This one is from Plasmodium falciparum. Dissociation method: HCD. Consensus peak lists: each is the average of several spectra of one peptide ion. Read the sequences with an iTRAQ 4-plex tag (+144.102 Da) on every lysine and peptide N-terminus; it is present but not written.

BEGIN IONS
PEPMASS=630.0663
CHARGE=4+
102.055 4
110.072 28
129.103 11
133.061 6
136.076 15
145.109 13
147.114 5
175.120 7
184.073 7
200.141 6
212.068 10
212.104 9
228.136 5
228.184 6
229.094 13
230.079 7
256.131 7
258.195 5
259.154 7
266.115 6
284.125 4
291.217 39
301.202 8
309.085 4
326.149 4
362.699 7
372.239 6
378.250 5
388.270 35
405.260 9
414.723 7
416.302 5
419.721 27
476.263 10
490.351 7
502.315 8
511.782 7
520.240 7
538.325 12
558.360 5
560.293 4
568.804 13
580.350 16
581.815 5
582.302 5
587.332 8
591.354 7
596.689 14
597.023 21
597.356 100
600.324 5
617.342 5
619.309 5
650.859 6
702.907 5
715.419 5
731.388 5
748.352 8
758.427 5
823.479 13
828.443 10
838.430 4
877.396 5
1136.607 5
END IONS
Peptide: NITNHNIANPNNNNPNDNPK
Probability: 99%
Modifications: only the fixed ones; Formula: C98[13C]6H165N35[15N]2O36; Explained intensity: 39%; Bond coverage: 14 of 19; Order taken from the database: T3-N4, P10-N14
Ions assigned: {"Imm-H": 110.072, "tag ion": 145.109, "b1": 259.154, "y1": 291.217, "int(NPN)": 326.149, "b5²⁺": 362.699, "b2": 372.239, "y2": 388.270, "y6²⁺": 414.723, "b6²⁺": 419.721, "b7²⁺": 476.263, "y3": 502.315, "b8²⁺": 511.782, "b9-NH3²⁺": 560.293, "b9²⁺": 568.804, "b4": 587.332, "y4": 617.342, "y5": 731.388, "y12²⁺": 748.352, "y6": 828.443, "b6": 838.430, "b9": 1136.607}